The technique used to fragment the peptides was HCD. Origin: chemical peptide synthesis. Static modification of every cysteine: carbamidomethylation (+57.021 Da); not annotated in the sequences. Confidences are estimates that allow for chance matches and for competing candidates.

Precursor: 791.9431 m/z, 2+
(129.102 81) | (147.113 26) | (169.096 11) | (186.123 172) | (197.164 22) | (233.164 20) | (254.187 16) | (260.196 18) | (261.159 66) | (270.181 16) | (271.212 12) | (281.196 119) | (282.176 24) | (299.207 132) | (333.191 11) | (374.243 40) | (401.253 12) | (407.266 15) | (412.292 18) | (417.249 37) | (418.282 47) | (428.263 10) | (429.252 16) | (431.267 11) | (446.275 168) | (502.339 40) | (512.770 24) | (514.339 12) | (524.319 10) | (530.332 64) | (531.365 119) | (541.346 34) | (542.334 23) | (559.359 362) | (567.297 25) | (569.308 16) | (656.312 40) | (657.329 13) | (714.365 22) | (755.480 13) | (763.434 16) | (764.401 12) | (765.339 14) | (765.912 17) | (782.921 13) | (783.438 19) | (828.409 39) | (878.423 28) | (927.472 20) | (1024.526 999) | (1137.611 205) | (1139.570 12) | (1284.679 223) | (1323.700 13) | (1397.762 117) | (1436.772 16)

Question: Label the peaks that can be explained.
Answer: [(147.113, "y_1 +K"), (260.196, "y_2 +L"), (407.266, "y_3 +F"), (567.297, "y_4 +C"), (714.365, "y_5 +F"), (828.409, "y_6 +N"), (927.472, "y_7 +V"), (1024.526, "y_8 +P"), (512.770, "y_8^2+"), (1137.611, "y_9 +L"), (569.308, "y_9^2+"), (1284.679, "y_10 +F"), (1397.762, "y_11 +L"), (763.434, "y_12^2+ +K"), (186.123, "b_2 +GK"), (299.207, "b_3 +L"), (446.275, "b_4 +F"), (559.359, "b_5 +L"), (755.480, "b_7 +PV"), (1323.700, "b_11"), (1436.772, "b_12 +L"), (129.102, "y_1-H2O"), (169.096, "b_2-NH3"), (281.196, "b_3-H2O"), (428.263, "b_4-H2O"), (429.252, "b_4-NH3"), (541.346, "b_5-H2O"), (542.334, "b_5-NH3"), (271.212, "a_3"), (418.282, "a_4"), (531.365, "a_5"), (233.164, "internal LF-CO"), (261.159, "internal LF"), (374.243, "internal LFL"), (502.339, "internal KLFL"), (765.339, "internal PVNFCF")]

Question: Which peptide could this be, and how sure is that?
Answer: GKLFLPVNFCFLK (firm)